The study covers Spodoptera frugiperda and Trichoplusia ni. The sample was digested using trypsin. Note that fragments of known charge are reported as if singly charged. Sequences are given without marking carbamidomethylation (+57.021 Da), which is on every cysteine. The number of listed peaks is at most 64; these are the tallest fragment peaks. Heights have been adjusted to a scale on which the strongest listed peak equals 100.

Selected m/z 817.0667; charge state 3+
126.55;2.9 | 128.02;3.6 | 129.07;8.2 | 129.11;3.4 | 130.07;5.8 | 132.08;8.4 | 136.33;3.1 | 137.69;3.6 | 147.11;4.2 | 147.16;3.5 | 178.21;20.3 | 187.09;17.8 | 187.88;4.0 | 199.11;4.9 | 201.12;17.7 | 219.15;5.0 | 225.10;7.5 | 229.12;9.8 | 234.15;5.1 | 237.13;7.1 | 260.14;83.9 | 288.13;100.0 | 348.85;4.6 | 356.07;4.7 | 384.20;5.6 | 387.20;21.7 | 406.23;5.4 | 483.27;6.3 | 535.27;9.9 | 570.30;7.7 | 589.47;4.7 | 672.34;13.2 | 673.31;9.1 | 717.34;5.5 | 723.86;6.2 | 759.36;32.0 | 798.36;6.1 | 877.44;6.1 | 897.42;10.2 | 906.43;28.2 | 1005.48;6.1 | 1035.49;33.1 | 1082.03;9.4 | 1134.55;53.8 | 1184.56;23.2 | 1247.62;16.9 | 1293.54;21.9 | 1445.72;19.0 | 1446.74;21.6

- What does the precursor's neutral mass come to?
  Using (m/z − 1.00728) × 3, the mass is 2448.178 Da.

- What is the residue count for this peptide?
  It has 21 residues.

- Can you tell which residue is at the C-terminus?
  The residue is lysine (K).

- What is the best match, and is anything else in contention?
  - TWVFVHSM(ox)PTIVEFSHETASK, 99%

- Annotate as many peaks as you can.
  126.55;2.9 ? | 128.02;3.6 ? | 129.07;8.2 ? | 129.11;3.4 ? | 130.07;5.8 ? | 132.08;8.4 ? | 136.33;3.1 ? | 137.69;3.6 ? | 147.11;4.2 y1 | 147.16;3.5 ? | 178.21;20.3 ? | 187.09;17.8 ? | 187.88;4.0 ? | 199.11;4.9 PT internal | 201.12;17.7 VE-CO internal | 219.15;5.0 ? | 225.10;7.5 HS internal | 229.12;9.8 VE internal | 234.15;5.1 y2 | 237.13;7.1 VH internal | 260.14;83.9 a2 | 288.13;100.0 b2 | 348.85;4.6 ? | 356.07;4.7 ? | 384.20;5.6 FVH internal | 387.20;21.7 b3 | 406.23;5.4 y4 | 483.27;6.3 VFVH internal | 535.27;9.9 y5 | 570.30;7.7 ? | 589.47;4.7 ? | 672.34;13.2 y6 | 673.31;9.1 ? | 717.34;5.5 ? | 723.86;6.2 ? | 759.36;32.0 y7 | 798.36;6.1 ? | 877.44;6.1 ? | 897.42;10.2 ? | 906.43;28.2 y8 | 1005.48;6.1 ? | 1035.49;33.1 y9 | 1082.03;9.4 ? | 1134.55;53.8 y10 | 1184.56;23.2 b10-H2O | 1247.62;16.9 y11 | 1293.54;21.9 ? | 1445.72;19.0 y13 | 1446.74;21.6 ?